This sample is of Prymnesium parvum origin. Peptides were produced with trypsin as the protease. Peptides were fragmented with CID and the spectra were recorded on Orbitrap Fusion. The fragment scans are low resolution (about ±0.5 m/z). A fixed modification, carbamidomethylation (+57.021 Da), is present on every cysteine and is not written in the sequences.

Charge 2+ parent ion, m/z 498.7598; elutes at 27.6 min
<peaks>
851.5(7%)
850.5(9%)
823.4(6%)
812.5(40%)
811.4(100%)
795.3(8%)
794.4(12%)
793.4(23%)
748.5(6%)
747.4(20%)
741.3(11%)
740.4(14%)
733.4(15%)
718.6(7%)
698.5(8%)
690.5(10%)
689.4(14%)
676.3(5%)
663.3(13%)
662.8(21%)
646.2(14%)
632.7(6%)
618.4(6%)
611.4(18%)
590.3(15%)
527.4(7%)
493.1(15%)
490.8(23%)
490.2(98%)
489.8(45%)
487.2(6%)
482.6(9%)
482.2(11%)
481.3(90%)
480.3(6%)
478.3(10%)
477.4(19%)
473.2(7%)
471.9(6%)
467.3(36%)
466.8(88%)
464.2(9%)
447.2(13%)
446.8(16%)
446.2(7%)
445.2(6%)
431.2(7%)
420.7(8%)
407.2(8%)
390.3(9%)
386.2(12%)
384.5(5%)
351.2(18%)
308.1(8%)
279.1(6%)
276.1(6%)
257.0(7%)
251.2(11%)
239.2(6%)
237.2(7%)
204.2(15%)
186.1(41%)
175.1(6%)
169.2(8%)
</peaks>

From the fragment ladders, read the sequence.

Converting the precursor at m/z 498.7598 (2+) to neutral mass gives 995.505 Da.

Beginning at water plus a proton (19.018), read the y ions from the C-terminus:
y2 204.2: +185.2 = a gap, perhaps A + N, or G + K/Q
y3 351.2: +147.0 = F
y4 464.2: +113.0 = L/I
y5 611.4: +147.2 = a gap consistent with F, or M(+15.99)
y6 740.4: +129.0 = E
y7 811.4: +71.0 = A
Step from the final y ion to the whole peptide (MH+): 185.1 = a gap, perhaps A + N, or G + K/Q

b ladder (N-terminus first), start = proton (1.007):
b2 186.1: +185.1 = a gap, perhaps A + N, or G + K/Q
b4 386.2: +200.1 = a gap, perhaps A + E, or L/I + S, or T + V
b6 646.2: +260.0 = a gap, perhaps E + M, or F + L/I, or L/I + M(+15.99), or P + Y
b7 793.4: +147.2 = F
b8 850.5: +57.1 = G
Final b -> MH+ less water: 128.0 = K/Q

These singly charged ions give only part of the sequence: [185.1 Da]AE[147.2 Da]LFG(K/Q). I and L are not distinguished.

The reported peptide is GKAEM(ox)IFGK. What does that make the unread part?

GK weighs 185.116, for the gap of 185.1.
M(ox) weighs 147.035, for the gap of 147.2.
Its calculated mass is 995.511 Da, and the precursor gives 995.505.

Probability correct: 99%
Interpreted peaks: 169.2 (b2-NH3), 186.1 (b2), 204.2 (y2), 239.2 (b3-H2O), 351.2 (y3), 386.2 (b4), 464.2 (y4), 489.8 (parent-H2O(2+)), 611.4 (y5), 618.4 (a6), 646.2 (b6), 740.4 (y6), 793.4 (b7), 811.4 (y7), 812.5 (y7 M+1), 850.5 (b8)